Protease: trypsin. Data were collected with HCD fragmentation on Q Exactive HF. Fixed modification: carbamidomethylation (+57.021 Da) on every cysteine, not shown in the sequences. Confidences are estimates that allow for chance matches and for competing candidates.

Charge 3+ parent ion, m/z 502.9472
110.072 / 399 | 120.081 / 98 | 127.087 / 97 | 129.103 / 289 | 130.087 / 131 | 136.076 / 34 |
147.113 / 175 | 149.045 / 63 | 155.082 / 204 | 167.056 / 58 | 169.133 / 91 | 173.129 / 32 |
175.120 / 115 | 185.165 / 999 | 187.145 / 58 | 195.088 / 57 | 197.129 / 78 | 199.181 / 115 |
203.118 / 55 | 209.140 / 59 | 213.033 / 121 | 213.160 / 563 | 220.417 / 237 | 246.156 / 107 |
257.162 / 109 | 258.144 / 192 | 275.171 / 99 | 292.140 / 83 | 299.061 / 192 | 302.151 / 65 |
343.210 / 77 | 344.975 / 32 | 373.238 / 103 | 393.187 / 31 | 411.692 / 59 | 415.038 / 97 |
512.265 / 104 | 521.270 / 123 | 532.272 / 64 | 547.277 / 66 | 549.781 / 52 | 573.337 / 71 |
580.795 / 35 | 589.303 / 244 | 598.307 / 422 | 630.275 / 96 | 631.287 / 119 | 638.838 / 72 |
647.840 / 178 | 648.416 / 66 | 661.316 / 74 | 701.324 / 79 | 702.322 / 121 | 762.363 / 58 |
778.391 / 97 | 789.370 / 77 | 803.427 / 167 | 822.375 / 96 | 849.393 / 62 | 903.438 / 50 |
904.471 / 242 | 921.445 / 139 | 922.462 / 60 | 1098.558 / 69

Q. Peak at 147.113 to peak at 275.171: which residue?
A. Peak-to-peak difference 128.058; matches glutamine (Q), residue mass 128.059.

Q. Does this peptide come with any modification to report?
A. Negative.

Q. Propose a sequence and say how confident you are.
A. VIVPGHTTEAQVQK
Certainty: secure

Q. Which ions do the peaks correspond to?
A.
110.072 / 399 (imm(H)) | 120.081 / 98 (unassigned) | 127.087 / 97 (PG-28 internal) | 129.103 / 289 (y1-18) | 130.087 / 131 (y1-17) | 136.076 / 34 (unassigned) |
147.113 / 175 (y1) | 149.045 / 63 (unassigned) | 155.082 / 204 (PG internal) | 167.056 / 58 (unassigned) | 169.133 / 91 (VP-28 internal) | 173.129 / 32 (unassigned) |
175.120 / 115 (unassigned) | 185.165 / 999 (a2) | 187.145 / 58 (unassigned) | 195.088 / 57 (GH internal) | 197.129 / 78 (VP internal) | 199.181 / 115 (unassigned) |
203.118 / 55 (unassigned) | 209.140 / 59 (unassigned) | 213.033 / 121 (unassigned) | 213.160 / 563 (b2) | 220.417 / 237 (unassigned) | 246.156 / 107 (unassigned) |
257.162 / 109 (y2-18) | 258.144 / 192 (y2-17) | 275.171 / 99 (y2) | 292.140 / 83 (PGH internal) | 299.061 / 192 (unassigned) | 302.151 / 65 (unassigned) |
343.210 / 77 (unassigned) | 344.975 / 32 (unassigned) | 373.238 / 103 (unassigned) | 393.187 / 31 (PGHT internal) | 411.692 / 59 (unassigned) | 415.038 / 97 (unassigned) |
512.265 / 104 (y9-18(2+)) | 521.270 / 123 (y9(2+)) | 532.272 / 64 (unassigned) | 547.277 / 66 (unassigned) | 549.781 / 52 (y10(2+)) | 573.337 / 71 (y5) |
580.795 / 35 (unassigned) | 589.303 / 244 (y11-18(2+)) | 598.307 / 422 (y11(2+)) | 630.275 / 96 (unassigned) | 631.287 / 119 (unassigned) | 638.838 / 72 (y12-18(2+)) |
647.840 / 178 (y12(2+)) | 648.416 / 66 (unassigned) | 661.316 / 74 (unassigned) | 701.324 / 79 (unassigned) | 702.322 / 121 (unassigned) | 762.363 / 58 (unassigned) |
778.391 / 97 (unassigned) | 789.370 / 77 (unassigned) | 803.427 / 167 (y7) | 822.375 / 96 (unassigned) | 849.393 / 62 (unassigned) | 903.438 / 50 (unassigned) |
904.471 / 242 (y8) | 921.445 / 139 (unassigned) | 922.462 / 60 (unassigned) | 1098.558 / 69 (y10)

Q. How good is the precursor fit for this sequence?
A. The error is -0.3 ppm, given a calculated m/z of 502.9473.

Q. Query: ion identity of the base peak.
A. Assignment for m/z 185.165: a2, i.e. the first 2 residues (VI), charge 1+, minus CO.

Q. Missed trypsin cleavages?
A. The peptide contains none.